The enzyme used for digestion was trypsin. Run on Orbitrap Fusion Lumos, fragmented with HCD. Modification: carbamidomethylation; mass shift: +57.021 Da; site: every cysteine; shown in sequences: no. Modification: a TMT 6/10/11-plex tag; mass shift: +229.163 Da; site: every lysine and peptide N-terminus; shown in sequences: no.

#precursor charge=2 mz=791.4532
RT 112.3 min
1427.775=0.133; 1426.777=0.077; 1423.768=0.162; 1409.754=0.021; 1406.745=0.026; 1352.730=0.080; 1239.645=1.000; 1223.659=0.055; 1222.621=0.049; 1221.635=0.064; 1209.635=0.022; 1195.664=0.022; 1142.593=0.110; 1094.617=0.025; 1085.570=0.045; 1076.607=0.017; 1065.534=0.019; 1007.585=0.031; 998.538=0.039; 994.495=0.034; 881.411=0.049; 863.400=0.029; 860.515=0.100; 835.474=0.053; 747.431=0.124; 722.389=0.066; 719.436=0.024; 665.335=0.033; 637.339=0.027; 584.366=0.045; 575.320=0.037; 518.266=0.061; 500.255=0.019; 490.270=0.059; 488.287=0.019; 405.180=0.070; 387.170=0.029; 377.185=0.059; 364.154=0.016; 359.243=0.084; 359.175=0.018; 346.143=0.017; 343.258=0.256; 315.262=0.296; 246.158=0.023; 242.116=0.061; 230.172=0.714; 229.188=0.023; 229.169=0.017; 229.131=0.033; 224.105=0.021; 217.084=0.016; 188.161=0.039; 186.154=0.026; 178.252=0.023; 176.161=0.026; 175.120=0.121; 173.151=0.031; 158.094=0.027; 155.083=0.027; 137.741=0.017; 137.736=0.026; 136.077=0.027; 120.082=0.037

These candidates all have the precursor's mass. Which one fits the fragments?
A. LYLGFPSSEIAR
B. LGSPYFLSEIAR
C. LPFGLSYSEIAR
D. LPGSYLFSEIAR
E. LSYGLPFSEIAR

Choose D, LPGSYLFSEIAR.

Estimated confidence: high, 99%
Marked peaks:
120.08: imm. F
136.08: imm. Y
155.08: int. PG
158.09: y1-17
175.12: y1
217.08: int. SE
224.11: int. PGS-18
229.13: y2-17
230.17: whole tag
242.12: int. PGS
246.16: y2
315.26: a1
343.26: b1
346.14: int. FSE-18
359.24: y3
364.15: int. FSE
405.18: int. PGSY
488.29: y4
518.27: int. PGSYL
575.32: y5
584.37: b4
665.34: int. PGSYLF
719.44: a5
722.39: y6
747.43: b5
835.47: y7
860.52: b6
998.54: y8
1007.59: b7
1076.61: b8-18
1085.57: y9
1094.62: b8
1142.59: y10
1195.66: a9
1221.64: y11-18
1222.62: y11-17
1223.66: b9
1239.65: y11